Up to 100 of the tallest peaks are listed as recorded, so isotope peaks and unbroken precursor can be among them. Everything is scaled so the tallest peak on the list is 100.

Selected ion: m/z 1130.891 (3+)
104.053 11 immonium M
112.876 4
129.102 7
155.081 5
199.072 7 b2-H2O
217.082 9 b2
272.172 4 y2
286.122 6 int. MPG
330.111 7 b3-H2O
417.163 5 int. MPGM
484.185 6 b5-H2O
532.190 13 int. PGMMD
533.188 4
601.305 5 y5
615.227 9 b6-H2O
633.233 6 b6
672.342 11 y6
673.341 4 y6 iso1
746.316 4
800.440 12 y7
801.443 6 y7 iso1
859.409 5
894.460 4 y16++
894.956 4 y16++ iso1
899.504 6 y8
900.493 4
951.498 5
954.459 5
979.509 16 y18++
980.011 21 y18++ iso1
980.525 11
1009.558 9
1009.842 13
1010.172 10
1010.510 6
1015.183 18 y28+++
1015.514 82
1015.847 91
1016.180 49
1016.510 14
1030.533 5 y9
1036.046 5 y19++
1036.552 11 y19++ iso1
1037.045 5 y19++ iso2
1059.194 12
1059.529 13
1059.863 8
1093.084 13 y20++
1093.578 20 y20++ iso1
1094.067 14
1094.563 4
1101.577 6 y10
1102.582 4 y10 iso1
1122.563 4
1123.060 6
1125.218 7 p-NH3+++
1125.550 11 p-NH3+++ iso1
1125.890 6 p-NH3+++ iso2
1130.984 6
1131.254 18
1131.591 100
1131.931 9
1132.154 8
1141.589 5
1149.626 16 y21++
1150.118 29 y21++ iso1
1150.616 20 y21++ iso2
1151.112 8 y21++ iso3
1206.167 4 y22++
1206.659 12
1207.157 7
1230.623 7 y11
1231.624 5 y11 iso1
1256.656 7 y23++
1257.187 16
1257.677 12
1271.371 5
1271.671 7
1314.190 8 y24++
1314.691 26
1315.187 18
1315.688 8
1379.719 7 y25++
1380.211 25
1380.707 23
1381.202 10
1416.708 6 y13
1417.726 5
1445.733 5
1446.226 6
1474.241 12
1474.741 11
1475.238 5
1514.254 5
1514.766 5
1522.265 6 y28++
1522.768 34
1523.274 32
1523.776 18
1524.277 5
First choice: ESMPGMMDTILNLGLNEKSVEAMVKATNNPR
Chance of being right: 0.99
Modifications: none
Formula: C141H240N40O48S4
Calculated mass: 3389.6452 Da
Share of listed intensity explained: 32%
Cleavages seen: 20 of 30
From protein: Pyruvate, phosphate dikinase (Amuc_1974, B2UNS1)
Protein positions: 113-143
Taxon: Akkermansia muciniphila
Measured neutral mass: 3389.651 Da
Residues whose order the peaks leave open: E1-S2, P4-M6, G14-L15, N16-K18, S19-V20, T27-N29, P30-R31

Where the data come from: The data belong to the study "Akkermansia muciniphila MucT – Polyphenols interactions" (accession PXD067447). The sample is from Akkermansia muciniphila ATCC BAA-835. Sample conditions: strain: MucT (ATCC BAA-835); material: cells; medium: basal medium; treatment: vehicle control; time: 21 h. Peptides were generated by digestion with trypsin. Fragmentation by HCD; spectra measured on Orbitrap Exploris 480.